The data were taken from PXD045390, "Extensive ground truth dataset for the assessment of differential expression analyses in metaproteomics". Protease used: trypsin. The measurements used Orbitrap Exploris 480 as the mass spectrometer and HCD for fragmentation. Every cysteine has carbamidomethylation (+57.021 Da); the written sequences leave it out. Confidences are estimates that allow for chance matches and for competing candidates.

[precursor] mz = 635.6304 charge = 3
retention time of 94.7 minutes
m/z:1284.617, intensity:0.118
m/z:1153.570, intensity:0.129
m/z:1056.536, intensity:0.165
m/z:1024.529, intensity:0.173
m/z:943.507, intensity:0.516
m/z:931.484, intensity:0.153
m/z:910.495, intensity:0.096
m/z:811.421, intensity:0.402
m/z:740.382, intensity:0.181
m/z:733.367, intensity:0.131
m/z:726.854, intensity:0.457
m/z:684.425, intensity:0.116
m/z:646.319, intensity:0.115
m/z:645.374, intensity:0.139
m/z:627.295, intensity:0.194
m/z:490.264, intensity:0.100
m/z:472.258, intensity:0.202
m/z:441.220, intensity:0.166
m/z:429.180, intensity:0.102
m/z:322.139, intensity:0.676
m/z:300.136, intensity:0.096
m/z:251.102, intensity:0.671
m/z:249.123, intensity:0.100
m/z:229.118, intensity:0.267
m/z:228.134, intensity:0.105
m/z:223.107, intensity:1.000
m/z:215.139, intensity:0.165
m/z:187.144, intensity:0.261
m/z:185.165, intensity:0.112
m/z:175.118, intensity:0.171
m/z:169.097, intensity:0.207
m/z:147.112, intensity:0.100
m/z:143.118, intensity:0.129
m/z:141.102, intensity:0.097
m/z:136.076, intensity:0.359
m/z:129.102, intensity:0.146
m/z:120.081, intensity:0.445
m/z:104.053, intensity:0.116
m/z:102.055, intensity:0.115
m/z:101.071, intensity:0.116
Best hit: SYAMPAMENVALWHER
Match confidence: 99%
PTMs: none; Molecular formula: C84H125N23O24S2; Calculated mass: 1903.8709 Da; Matched intensity: 61%; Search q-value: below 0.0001; Precursor neutral mass: 1903.869 Da; Stretches of unproven order: S1-Y2, P5-A6, H14-E15
Peak labels: imm E (102.055) | imm M (104.053) | imm Y (136.076) | internal-PA-CO (141.102) | internal-PA (169.097) | y1 (175.118) | a2 (223.107) | b2 (251.102) | internal-AMP (300.136) | b3 (322.139) | internal-PAME (429.180) | y3 (441.220) | y4 (627.295) | y12 2+ (726.854) | y5 (740.382) | y6 (811.421) | y7 (910.495) | y8 (1024.529) | y9 (1153.570) | y10 (1284.617)